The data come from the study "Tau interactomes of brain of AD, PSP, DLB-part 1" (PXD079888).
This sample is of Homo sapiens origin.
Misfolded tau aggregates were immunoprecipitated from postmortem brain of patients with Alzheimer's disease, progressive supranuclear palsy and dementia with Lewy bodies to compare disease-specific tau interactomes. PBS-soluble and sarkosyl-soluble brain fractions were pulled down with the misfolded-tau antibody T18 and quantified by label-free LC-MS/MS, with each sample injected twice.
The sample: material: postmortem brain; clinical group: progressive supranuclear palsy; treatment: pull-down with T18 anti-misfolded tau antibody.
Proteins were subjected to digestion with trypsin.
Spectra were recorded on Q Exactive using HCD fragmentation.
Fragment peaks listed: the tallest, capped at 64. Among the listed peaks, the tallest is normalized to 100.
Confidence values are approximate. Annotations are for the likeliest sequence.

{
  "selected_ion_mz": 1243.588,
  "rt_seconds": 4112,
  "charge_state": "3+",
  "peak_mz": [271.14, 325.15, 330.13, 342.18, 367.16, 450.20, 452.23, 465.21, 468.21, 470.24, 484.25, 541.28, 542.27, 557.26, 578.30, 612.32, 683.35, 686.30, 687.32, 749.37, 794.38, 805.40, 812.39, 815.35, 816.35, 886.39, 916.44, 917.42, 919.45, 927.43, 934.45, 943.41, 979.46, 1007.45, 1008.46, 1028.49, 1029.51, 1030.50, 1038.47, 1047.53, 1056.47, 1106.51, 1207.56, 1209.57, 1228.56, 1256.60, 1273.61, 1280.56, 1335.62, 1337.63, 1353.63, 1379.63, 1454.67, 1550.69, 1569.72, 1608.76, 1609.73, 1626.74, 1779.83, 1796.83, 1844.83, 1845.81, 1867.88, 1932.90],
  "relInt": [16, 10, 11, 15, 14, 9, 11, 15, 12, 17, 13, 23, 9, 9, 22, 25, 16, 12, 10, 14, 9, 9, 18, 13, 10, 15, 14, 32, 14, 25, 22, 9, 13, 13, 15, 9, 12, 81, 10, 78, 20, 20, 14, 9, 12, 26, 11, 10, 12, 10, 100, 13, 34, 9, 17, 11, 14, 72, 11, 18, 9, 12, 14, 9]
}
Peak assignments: 1353.63 y13+; 1030.50 b10-NH3+; 1047.53 b10+; 1626.74 y16+; 1454.67 y14+; 917.42 b9-NH3+; 1256.60 y12+; 612.32 y6+; 927.43 y9+; 541.28 y5+; 578.30 int(PHTEI); 934.45 b9+; 1056.47 y10+; 812.39 y8+; 1796.83 y18+; 470.24 b5+; 1569.72 y15+; 683.35 y7+; 271.14 b3+; 342.18 b4+; 465.21 int(PHTE); 1609.73 y16-NH3+; 916.44 b9-H2O+; 1867.88 y19+; 484.25 y4+; 1228.56 y25++; 1029.51 b10-H2O+; 1335.62 y13-H2O+; 452.23 b5-H2O+; 330.13 int(AEE); 1779.83 y18-NH3+; 1273.61 b12+; 687.32 b7-NH3+; 1038.47 y10-H2O+; 325.15 b4-NH3+; 1932.90 b19+; 1550.69 b31-NH3++; 1844.83 b18-NH3+; 805.40 b8+; 794.38 y8-H2O+; 557.26 int(PEGTTA)
Peptide call: QAAAQPHTEIPEGTTAEEAGIGDTPSLEDEAAGHVTQ (firm)
Explained intensity: 76%; Backbone bonds with an ion: 21 of 36; From protein: Microtubule-associated protein tau (MAPT, P10636); Species: Homo sapiens; Precursor neutral mass: 3727.742 Da; Cleavage: one end was not made by the enzyme; Residues whose order the peaks leave open: Q1-A3, P6-T8, P11-E12, G13-E18, G20-I21, S26-L27, H34-Q37